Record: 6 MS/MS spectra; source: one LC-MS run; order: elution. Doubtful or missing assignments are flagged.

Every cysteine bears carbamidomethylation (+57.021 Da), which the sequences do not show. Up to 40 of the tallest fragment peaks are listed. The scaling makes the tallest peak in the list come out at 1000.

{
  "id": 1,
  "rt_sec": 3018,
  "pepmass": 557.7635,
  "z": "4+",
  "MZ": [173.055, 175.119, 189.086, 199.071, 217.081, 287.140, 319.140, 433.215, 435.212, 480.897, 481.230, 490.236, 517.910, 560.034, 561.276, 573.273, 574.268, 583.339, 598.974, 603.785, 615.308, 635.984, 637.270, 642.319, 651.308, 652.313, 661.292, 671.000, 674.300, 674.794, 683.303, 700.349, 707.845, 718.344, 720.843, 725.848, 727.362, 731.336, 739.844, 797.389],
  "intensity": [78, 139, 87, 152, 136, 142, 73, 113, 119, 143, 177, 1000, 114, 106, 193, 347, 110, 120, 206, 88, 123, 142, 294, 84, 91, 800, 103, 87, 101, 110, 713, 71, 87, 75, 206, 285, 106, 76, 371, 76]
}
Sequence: ESSELLQ(+0.98)HPCTPSGERPFR
How sure: 0.75
Other contenders: ESSELLQHPCTPSGERPFR selected as M+1 - 0.10
Assigned peaks, assuming the first: 175.119 = y1; 189.086 = a2; 199.071 = b2-18; 217.081 = b2; 435.212 = y11^3; 480.897 = y12^3; 481.230 = y12^3 isotope; 603.785 = y10^2; 642.319 = y16^3; 652.313 = y11^2; 720.843 = y12^2

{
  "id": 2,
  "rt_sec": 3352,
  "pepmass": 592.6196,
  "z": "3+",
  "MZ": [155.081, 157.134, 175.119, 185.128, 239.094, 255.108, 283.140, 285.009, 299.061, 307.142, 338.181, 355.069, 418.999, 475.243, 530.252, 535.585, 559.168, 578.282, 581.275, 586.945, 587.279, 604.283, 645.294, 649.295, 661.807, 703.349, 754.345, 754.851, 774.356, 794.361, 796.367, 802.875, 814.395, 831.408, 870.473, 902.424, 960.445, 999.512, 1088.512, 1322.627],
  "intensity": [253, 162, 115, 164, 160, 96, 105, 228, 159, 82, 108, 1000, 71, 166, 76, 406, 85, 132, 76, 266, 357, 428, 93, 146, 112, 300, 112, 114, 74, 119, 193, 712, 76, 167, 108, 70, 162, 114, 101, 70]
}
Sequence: (+43.01)-KPGQSFQEQVEHYR
How sure: 0.99
Modified residues: carbamylation on the N-terminus | Calculated mass: 1774.8387 Da | Cleavages seen: 11 of 13
Assigned peaks: 155.081 = b3-17^2; 175.119 = y1; 283.140 = internal PGQ; 338.181 = y2; 475.243 = y3; 535.585 = y13^3; 578.282 = b10-17^2; 586.945 = p-17^3; 587.279 = p-17^3 isotope; 604.283 = y4; 645.294 = internal PGQSFQ; 661.807 = y10^2; 703.349 = y5; 754.345 = y12^2; 754.851 = y12^2 isotope; 794.361 = y13-17^2; 802.875 = y13^2; 831.408 = y6; 960.445 = y7; 1088.512 = y8; 1322.627 = y10

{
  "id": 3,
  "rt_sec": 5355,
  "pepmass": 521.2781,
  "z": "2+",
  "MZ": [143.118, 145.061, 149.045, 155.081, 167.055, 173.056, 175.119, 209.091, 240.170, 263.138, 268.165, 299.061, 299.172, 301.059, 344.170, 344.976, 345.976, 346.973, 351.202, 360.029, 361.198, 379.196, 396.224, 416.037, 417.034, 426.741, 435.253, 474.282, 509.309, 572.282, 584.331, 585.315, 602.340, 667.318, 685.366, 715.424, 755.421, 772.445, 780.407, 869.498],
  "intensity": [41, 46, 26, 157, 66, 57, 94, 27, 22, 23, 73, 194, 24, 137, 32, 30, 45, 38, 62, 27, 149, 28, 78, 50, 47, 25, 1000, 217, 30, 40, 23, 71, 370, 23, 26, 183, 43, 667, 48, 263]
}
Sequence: (+43.01)-EPGLQIWR
How sure: 0.99
Modified residues: carbamylation on the N-terminus | Calculated mass: 1040.5403 Da | Cleavages seen: 7 of 7
Assigned peaks: 145.061 = a1; 155.081 = internal PG; 173.056 = b1; 175.119 = y1; 268.165 = internal PGL; 299.172 = internal GLQ; 344.170 = y2-17; 361.198 = y2; 396.224 = internal PGLQ; 426.741 = y7-17^2; 435.253 = y7^2; 474.282 = y3; 509.309 = internal PGLQI; 584.331 = y4-18; 585.315 = y4-17; 602.340 = y4; 715.424 = y5; 755.421 = y6-17; 772.445 = y6; 869.498 = y7

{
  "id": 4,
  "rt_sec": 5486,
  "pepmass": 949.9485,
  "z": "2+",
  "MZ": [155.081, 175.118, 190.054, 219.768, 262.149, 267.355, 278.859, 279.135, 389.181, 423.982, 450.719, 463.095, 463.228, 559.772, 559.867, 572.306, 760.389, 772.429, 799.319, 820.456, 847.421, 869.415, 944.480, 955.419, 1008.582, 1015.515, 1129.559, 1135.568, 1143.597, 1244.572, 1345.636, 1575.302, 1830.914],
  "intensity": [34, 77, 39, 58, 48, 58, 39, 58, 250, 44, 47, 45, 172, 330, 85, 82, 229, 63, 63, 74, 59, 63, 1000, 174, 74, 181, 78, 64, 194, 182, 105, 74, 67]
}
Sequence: (+43.01)-IYSFTDNAPSPSIGGSSR
How sure: 0.99
Modified residues: carbamylation on the N-terminus | Calculated mass: 1897.8806 Da | Cleavages seen: 10 of 17
Assigned peaks: 175.118 = y1; 262.149 = y2; 389.181 = b3-18; 463.228 = y5; 760.389 = y8; 847.421 = y9; 944.480 = y10; 955.419 = b8; 1015.515 = y11; 1129.559 = y12; 1244.572 = y13; 1345.636 = y14

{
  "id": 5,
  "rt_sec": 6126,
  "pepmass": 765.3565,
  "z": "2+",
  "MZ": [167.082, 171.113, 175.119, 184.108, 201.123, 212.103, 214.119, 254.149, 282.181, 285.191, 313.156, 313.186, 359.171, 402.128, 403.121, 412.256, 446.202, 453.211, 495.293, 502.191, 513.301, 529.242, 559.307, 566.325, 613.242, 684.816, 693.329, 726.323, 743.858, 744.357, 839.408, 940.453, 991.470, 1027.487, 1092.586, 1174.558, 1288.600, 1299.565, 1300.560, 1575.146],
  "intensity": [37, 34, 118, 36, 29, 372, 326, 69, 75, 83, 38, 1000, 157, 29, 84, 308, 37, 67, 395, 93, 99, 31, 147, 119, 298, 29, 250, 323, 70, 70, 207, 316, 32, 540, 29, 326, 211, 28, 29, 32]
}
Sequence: (+43.01)-TPNFSTLLCYDR
How sure: 0.99
Modified residues: carbamylation on the N-terminus | Calculated mass: 1528.6980 Da | Cleavages seen: 10 of 11
Assigned peaks: 175.119 = y1; 184.108 = internal PN-28; 212.103 = internal PN; 214.119 = a2; 359.171 = internal PNF; 446.202 = internal PNFS; 453.211 = y3; 613.242 = y4; 684.816 = y11-17^2; 693.329 = y11^2; 726.323 = y5; 839.408 = y6; 940.453 = y7; 1027.487 = y8; 1174.558 = y9; 1288.600 = y10

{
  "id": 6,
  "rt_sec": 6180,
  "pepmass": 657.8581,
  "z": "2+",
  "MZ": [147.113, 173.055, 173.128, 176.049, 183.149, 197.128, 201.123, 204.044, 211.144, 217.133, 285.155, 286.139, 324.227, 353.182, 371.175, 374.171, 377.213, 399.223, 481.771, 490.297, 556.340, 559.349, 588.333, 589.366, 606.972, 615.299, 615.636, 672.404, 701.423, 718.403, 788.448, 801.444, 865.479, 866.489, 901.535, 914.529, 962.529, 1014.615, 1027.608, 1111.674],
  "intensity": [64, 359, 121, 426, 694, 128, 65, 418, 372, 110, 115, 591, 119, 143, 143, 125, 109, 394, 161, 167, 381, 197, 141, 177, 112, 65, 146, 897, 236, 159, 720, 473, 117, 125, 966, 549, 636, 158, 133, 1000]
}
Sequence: (+43.01)-CPILSLQDVVK
How sure: 0.99
Modified residues: carbamylation on the N-terminus | Calculated mass: 1313.7013 Da | Cleavages seen: 7 of 10
Assigned peaks: 147.113 = y1; 176.049 = a1; 204.044 = b1; 324.227 = internal PIL; 556.340 = y10^2; 588.333 = y5; 701.423 = y6; 788.448 = y7; 901.535 = y8; 1014.615 = y9; 1111.674 = y10

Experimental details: Organism of origin: Homo sapiens. Conditions of this sample: strain: NB4; material: cells; medium: RPMI-1640; method: label-free nanoLC-MS/MS, Q Exactive, Top10 HCD. Proteolysis: trypsin. Fragmentation method: HCD.